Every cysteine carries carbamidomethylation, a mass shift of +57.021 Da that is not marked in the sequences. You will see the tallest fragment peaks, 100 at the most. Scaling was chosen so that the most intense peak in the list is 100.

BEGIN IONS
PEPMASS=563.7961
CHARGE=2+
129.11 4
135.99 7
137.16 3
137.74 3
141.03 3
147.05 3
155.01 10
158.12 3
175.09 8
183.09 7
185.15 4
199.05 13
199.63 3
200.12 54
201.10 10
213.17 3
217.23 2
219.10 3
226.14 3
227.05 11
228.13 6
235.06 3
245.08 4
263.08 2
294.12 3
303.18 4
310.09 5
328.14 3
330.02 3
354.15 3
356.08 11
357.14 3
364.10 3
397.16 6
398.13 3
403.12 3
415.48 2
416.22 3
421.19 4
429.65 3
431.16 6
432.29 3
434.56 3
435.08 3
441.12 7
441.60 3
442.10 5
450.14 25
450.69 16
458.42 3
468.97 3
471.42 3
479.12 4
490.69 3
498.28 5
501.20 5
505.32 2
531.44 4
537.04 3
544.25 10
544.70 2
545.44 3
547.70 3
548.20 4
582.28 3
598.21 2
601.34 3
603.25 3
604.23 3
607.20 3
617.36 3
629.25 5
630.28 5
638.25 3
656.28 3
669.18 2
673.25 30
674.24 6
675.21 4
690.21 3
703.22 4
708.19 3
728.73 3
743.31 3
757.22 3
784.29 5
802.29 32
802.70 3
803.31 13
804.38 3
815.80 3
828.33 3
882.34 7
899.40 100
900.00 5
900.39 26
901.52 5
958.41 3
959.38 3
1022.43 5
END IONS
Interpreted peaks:
ion	m/z
y1 +R	175.09
y2 +Q	303.18
y3 +Q	431.16
y4 +I	544.25
y5 +E	673.25
y6 +E	802.29
y7 +P	899.40
y7 2+	450.14
y5-NH3	656.28
y6-H2O	784.29
y7-NH3	882.34
a2	200.12
y5 M+1	674.24
ID: NLPEEIQQR 99%
Modifications: none | Elemental formula: C47H79N15O17 | Calculated mass: 1125.5778 Da | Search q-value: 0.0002 | Protein's organism: Trichodesmium erythraeum | Measured neutral mass: 1125.578 Da | Stretches of unproven order: N1-L2

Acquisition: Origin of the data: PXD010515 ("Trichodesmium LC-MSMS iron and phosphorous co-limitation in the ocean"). The specimen is from Trichodesmium erythraeum IMS101. Sample details: strain: IMS101. Protease for the digest: trypsin. MS used: Orbitrap Fusion. Expect fragment mass errors of up to 0.5 m/z.